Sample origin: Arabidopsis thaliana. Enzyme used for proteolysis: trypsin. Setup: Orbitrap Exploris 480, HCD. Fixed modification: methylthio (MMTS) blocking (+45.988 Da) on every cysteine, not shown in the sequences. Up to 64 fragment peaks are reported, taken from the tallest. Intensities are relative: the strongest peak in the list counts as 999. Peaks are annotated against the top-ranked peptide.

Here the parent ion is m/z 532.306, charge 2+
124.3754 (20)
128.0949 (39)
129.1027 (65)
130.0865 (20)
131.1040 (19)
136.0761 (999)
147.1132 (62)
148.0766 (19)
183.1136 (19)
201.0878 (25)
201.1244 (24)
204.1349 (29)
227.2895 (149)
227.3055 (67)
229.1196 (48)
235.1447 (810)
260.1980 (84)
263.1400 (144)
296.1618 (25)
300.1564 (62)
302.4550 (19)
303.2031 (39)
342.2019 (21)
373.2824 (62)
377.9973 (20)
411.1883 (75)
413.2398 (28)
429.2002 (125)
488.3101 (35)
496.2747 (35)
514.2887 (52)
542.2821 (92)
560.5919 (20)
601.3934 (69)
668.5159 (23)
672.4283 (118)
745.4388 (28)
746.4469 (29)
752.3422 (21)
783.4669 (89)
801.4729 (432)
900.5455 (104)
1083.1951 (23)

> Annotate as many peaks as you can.
147.1132 y1; 260.1980 y2; 373.2824 y3; 488.3101 y4; 601.3934 y5; 672.4283 y6; 801.4729 y7; 900.5455 y8; 263.1400 b2; 129.1027 y1-18; 130.0865 y1-17; 783.4669 y7-18; 235.1447 a2; 201.0878 EA internal; 201.1244 VE-28 internal; 229.1196 VE internal; 300.1564 VEA internal; 342.2019 LDL internal; 413.2398 VEAL internal; 429.2002 EALD internal; 136.0761 Imm-Y

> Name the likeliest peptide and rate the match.
YVEALDLLK - confident, 99%

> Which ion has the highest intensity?
You are looking at Imm-Y at m/z 136.0761, which corresponds to the immonium ion of tyrosine.

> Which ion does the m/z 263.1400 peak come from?
mz=263.1400; ion=b2; description=the first 2 residues (YV), charge 1+